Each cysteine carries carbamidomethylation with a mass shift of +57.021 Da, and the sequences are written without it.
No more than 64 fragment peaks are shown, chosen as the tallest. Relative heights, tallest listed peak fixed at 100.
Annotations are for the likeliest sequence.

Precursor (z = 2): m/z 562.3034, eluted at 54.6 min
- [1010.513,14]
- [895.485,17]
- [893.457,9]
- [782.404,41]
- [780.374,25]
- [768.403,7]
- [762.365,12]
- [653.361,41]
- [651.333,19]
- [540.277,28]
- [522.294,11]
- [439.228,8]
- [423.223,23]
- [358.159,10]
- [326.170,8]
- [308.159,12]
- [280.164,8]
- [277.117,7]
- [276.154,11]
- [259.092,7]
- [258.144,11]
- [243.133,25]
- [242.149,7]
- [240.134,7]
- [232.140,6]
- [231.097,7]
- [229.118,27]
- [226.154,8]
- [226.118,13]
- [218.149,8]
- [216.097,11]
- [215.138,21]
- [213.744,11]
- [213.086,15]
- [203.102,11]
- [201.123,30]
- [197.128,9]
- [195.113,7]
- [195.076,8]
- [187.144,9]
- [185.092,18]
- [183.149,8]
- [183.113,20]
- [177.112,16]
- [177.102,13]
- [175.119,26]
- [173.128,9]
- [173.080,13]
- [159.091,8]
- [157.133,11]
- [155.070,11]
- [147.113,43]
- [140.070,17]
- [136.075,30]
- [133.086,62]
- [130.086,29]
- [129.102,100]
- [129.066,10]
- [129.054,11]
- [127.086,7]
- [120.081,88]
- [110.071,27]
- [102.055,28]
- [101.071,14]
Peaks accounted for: imm. E = 102.055 | imm. Y = 136.075 | y(1) = 175.119 | a(2) = 201.123 | b(2) = 229.118 | DIE internal = 358.159 | y(3) = 439.228 | y(4) = 540.277 | y(5) = 653.361 | y(6) = 782.404 | y(7) = 895.485 | y(8) = 1010.513
Top hit: LDIEITTYR
Est. probability: 99%
Competing matches: none
PTMs: none; Mass error: +0.1 ppm; Explained intensity: 25%; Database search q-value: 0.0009; Organism: Mus musculus; Specificity: one end was not made by the enzyme; Order taken from the database: T7-Y8

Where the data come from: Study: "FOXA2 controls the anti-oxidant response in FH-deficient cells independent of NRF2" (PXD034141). The biological source of the sample is Mus musculus. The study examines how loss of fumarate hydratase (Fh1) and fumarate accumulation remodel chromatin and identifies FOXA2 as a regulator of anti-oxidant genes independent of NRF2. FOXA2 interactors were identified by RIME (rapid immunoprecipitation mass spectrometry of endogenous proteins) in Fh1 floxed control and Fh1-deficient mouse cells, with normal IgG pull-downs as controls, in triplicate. The protease used was trypsin. The instrument was Q Exactive HF, and the fragmentation method was HCD.